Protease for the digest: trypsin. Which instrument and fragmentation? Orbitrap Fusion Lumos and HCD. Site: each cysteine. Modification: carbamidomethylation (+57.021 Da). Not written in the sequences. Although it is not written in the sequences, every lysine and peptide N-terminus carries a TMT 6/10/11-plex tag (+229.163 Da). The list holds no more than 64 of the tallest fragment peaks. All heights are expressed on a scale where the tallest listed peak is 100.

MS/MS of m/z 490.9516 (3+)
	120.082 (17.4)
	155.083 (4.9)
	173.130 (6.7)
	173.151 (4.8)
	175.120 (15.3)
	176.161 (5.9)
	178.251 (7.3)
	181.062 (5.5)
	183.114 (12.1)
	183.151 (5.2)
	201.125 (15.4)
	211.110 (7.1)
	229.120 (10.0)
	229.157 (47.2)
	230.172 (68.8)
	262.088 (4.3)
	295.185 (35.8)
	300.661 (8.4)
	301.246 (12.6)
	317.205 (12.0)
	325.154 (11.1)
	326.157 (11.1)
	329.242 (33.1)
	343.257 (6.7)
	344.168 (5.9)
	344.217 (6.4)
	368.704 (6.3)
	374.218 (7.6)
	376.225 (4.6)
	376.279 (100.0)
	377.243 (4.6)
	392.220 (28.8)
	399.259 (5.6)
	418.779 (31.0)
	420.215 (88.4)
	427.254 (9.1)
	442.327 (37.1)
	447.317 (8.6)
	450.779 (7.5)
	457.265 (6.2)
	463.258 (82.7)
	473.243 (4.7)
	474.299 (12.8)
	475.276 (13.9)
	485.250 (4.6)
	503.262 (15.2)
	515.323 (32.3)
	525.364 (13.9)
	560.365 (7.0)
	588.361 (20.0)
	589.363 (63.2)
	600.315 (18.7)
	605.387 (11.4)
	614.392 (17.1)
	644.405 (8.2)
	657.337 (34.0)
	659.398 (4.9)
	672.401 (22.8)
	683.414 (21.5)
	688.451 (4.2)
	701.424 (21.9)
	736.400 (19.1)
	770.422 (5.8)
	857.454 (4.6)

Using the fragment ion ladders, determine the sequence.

The neutral mass is 1469.833 Da for the 3+ precursor at m/z 490.9516.

Reading the y ions from the C-terminus, with water plus a proton (19.018) as the start:
y1 175.120: +156.102 = R
y3 374.218: +199.098 = tentatively A + Q, order unknown
y4 503.262: +129.044 = E
y5 600.315: +97.053 = P
y6 657.337: +57.022 = G
y7 770.422: +113.085 = L/I
y8 857.454: +87.032 = S
The gap from the last y ion to the whole peptide (MH+) is 613.39, which corresponds to a gap, left open

Starting from a proton (1.007), the b series reads from the N-terminus:
b1 329.242: +328.235 = V with the terminal +229.16
b2 515.323: +186.081 = W
b3 614.392: +99.069 = V
b4 701.424: +87.032 = S

From these steps alone: VWVSLGPE[gap 199.098]R. L stands for leucine or isoleucine, which have the same mass.

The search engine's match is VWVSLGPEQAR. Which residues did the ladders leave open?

QA weighs 199.096, for the gap of 199.098.
The whole peptide comes to 1469.819 Da, against 1469.833 measured.

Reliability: 99%
Fragment matches: {"175.120": "y1", "230.172": "whole tag", "300.661": "y5++", "301.246": "a1", "329.242": "b1", "374.218": "y3", "485.250": "y4-H2O", "503.262": "y4", "515.323": "b2", "600.315": "y5", "614.392": "b3", "657.337": "y6", "683.414": "b4-H2O", "701.424": "b4", "770.422": "y7", "857.454": "y8"}